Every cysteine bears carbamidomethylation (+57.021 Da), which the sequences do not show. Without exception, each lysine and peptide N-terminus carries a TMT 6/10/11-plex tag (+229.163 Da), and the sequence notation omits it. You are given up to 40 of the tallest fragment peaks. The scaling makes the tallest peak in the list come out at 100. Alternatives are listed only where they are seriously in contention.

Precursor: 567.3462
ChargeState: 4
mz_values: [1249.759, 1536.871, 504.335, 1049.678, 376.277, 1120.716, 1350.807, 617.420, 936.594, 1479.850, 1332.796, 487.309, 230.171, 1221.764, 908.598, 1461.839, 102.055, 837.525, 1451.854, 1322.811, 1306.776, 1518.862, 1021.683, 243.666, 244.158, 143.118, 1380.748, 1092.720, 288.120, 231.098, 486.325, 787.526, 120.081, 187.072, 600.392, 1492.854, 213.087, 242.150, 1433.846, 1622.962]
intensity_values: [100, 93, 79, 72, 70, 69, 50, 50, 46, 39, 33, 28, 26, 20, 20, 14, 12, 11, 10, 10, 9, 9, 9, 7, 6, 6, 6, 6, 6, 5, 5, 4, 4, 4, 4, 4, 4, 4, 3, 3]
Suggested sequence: YKSVLAETEGILQK
Confidence: 99%
Precursor error: +0.2 ppm
Cleavages seen: 11 of 13
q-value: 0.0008
Neutral mass: 2265.356 Da
Order not fixed by the main ion series: Y1-S3
Identified fragments: 376.277 (y1), 504.335 (y2), 617.420 (y3), 787.526 (y5), 837.525 (b3), 936.594 (b4), 1049.678 (b5), 1120.716 (b6), 1249.759 (b7), 1350.807 (b8), 1479.850 (b9), 1536.871 (b10), 486.325 (y2-H2O), 487.309 (y2-NH3), 244.158 (y2-NH3++), 600.392 (y3-NH3), 1332.796 (b8-H2O), 1461.839 (b9-H2O), 1518.862 (b10-H2O), 908.598 (a4), 1021.683 (a5), 1092.720 (a6), 1221.764 (a7), 1322.811 (a8), 1451.854 (a9), 187.072 (EG internal), 213.087 (ET-H2O internal), 231.098 (ET internal), 242.150 (LQ internal), 288.120 (TEG internal), 102.055 (Imm-E), 230.171 (cleaved tag)

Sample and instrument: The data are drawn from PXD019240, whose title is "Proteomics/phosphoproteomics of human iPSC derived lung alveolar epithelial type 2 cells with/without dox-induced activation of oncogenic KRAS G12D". Species sampled: Homo sapiens. Recorded for this sample: strain: iPSC line with NKX2-1 GFP and SFTPC tdTomato reporters; material: iPSC-derived alveolar epithelial type 2 cells; genotype: doxycycline-inducible KRAS G12D in AAVS1; extract: whole proteome; tmt mix: doxycycline vs vehicle. The sample was digested using trypsin. The instrument was Q Exactive HF-X. Where isotope peaks gave a fragment's charge, it was converted to its singly charged m/z.